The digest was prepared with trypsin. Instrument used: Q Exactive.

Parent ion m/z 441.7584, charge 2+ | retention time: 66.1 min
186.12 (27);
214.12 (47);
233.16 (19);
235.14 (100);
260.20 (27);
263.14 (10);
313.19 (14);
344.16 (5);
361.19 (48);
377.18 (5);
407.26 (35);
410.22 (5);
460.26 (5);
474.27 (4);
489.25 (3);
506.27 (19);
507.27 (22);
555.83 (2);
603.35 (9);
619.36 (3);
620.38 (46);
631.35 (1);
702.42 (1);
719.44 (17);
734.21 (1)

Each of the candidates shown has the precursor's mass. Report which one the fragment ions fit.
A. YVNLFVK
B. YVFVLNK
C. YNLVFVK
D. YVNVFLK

D fits best.

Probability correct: 0.99
Peak identities: 186.12 (int. VN-CO), 214.12 (int. VN), 235.14 (a2), 260.20 (y2), 263.14 (b2), 313.19 (int. VNV), 361.19 (int. NVF), 377.18 (b3), 407.26 (y3), 460.26 (int. VNVF), 474.27 (int. NVFL), 603.35 (y5-NH3), 620.38 (y5), 702.42 (y6-NH3), 719.44 (y6)